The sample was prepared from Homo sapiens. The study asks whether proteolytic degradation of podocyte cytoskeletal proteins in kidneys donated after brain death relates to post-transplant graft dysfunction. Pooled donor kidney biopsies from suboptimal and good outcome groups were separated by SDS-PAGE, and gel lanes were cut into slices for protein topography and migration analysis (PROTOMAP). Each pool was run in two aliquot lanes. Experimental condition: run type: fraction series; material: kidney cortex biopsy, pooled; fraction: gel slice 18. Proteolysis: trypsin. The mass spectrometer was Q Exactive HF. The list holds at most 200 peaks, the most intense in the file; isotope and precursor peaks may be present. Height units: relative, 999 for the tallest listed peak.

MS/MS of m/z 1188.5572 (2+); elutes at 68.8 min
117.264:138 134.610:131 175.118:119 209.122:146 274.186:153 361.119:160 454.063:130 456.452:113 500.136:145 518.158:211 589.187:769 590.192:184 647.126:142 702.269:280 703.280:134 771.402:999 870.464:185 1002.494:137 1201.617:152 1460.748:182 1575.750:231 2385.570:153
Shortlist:
#1 [+42.0106]-EGC[+57.0215]EAIVDTGTSLMVGPVDEVR (prob. 40%)
Precursor neutral mass: 2375.100 Da
Assigned peaks: y1 175.118 | y2 274.186 | a3 361.119 | b4-H2O 500.136 | b4 518.158 | b5 589.187 | b5 M+1 590.192 | b6 702.269 | y7 771.402 | y8 870.464 | y11 1201.617 | y14 1460.748 | y15 1575.750